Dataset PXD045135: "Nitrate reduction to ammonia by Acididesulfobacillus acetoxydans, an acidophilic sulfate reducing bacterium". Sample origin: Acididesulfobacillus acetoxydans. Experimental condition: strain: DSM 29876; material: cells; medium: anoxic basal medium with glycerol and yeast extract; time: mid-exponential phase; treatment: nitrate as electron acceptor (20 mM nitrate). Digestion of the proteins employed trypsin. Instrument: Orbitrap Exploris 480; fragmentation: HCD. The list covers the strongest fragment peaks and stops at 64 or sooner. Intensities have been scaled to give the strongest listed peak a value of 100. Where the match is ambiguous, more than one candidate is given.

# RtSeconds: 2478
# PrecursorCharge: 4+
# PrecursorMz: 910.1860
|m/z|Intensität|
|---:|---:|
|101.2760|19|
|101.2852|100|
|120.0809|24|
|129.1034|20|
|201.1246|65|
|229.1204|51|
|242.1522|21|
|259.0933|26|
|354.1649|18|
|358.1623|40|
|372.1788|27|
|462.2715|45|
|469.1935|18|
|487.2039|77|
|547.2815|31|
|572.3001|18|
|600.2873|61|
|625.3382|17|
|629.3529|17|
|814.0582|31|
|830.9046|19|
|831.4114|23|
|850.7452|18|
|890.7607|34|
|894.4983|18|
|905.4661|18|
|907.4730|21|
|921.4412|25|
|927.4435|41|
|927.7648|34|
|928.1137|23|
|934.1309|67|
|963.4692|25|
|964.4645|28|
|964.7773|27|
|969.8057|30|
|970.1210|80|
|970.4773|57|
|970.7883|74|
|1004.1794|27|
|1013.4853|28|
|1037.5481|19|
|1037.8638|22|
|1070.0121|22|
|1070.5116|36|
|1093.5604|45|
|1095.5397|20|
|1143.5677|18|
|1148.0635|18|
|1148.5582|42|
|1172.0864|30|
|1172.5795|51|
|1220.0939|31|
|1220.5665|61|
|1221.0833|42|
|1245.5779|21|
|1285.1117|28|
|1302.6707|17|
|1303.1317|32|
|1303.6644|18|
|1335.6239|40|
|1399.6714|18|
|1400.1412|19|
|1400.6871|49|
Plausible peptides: {"DLEELLQQTEGSGVDVYTHGEMLPAHYYPAFK": "90%"}
Theoretical neutral mass: 3636.7083 Da; Backbone bonds with an ion: 12 of 31; Species: Acididesulfobacillus acetoxydans; Residues the ladder does not order: D1-L2, L6-E10, G11-S12, D15-T18, H19-L23, P24-Y27, P29-K32
Labelled peaks: b(4)+ at 487.2039, a(2)+ at 201.1246, b(5)+ at 600.2873, b(2)+ at 229.1204, b(13)+ at 1400.6871, y(4)+ at 462.2715, y(9)+ at 1093.5604, y(20)++ 13C at 1148.5582, b(3)+ at 358.1623, y(18)++ 13C at 1070.5116, y(9)++ at 547.2815, y(22)++ at 1220.0939, y(27)+++ at 1013.4853, internal-LEE at 372.1788, immonium F at 120.0809, y(14)++ 13C at 831.4114, y(18)++ at 1070.0121, y(1)-H2O+ at 129.1034, y(14)++ at 830.9046, a(5)+ at 572.3001, b(4)-H2O+ at 469.1935, y(20)++ at 1148.0635, y(5)+ at 625.3382